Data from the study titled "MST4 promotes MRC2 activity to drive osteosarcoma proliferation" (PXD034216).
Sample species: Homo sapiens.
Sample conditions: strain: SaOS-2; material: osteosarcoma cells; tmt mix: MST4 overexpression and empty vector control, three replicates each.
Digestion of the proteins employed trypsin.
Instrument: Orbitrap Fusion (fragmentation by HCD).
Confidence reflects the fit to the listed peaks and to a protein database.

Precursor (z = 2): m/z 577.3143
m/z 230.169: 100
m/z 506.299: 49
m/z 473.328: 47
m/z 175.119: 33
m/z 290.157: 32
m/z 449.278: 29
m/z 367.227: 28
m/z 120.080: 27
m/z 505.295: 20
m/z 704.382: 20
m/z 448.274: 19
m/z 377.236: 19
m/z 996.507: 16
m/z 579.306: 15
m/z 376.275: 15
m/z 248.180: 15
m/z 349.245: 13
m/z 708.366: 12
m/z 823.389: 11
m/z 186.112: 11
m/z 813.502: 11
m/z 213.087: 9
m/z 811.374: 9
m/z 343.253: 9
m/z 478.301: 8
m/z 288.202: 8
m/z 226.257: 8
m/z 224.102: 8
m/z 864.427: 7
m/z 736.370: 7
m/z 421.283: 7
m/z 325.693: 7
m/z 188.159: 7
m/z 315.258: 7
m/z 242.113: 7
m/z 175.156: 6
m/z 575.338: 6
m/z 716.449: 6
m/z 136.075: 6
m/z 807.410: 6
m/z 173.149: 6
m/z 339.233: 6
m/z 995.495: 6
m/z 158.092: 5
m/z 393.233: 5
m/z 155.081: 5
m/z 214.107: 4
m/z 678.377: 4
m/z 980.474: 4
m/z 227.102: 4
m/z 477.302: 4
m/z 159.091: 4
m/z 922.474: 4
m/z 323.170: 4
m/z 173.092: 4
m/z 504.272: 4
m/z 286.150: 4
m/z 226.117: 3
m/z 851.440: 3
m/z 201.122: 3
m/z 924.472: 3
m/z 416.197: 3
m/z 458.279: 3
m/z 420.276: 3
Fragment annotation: 175.119 -> y1 +R, 811.374 -> y6, 343.253 -> b1 +(+229.16)-I, 575.338 -> b3 +MT, 704.382 -> b4 +E, 158.092 -> y1-NH3, 286.150 -> y2-NH3, 315.258 -> a1, 120.080 -> F immonium, 230.169 -> cleaved tag
Matches:
- (+229.16)-IMTEFQR, 0.95
Mods: a TMT 6/10/11-plex tag on the N-terminus | Formula: C48[13C]4H85N12[15N]O14S | Calculated mass: 1152.6164 Da | Precursor mass error: -2.1 ppm | Intensity explained: 28% | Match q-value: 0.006 | From protein: SH2 domain-containing adapter protein B (SHB, Q15464) | Residues: 277-283 | Neutral mass: 1152.614 Da | Order taken from the database: M2-T3, F5-Q6